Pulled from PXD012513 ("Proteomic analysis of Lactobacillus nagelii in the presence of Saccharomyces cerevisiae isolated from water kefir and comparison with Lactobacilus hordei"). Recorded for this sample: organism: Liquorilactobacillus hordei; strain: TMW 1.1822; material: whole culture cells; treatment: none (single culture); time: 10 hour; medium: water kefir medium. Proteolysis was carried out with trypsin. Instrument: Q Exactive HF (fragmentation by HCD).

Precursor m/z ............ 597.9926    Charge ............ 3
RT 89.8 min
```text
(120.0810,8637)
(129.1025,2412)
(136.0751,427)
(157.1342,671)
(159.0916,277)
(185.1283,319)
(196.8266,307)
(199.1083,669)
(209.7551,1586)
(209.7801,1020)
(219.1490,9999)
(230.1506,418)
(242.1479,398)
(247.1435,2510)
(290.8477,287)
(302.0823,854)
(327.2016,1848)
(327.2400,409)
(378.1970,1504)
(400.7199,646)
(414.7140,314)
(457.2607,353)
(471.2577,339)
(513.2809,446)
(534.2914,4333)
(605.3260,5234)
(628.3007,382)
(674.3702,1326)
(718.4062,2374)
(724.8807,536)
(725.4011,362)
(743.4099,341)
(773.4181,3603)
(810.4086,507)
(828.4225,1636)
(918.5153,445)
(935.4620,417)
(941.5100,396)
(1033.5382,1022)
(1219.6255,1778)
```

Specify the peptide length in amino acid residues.
It has 17 residues.

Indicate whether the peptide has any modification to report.
No, none.

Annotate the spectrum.
a2 219.1490
Imm-F 120.0810
y7 605.3260
y6 534.2914
y15^2 773.4181
b2 247.1435
y1-H2O 129.1025
y8 718.4062
int(PTK) 327.2016
y12 1219.6255
y4 378.1970
y13^2 674.3702
y11 1033.5382
int(IA-CO) 157.1342
int(PT) 199.1083
y14^2 724.8807
int(PTKW) 513.2809
y10 918.5153
int(TK) 230.1506
int(IAG) 242.1479
int(IA) 185.1283
Imm-W 159.0916

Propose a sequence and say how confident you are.
FVPTKWDSLIAGVGSSK
ID confidence: confident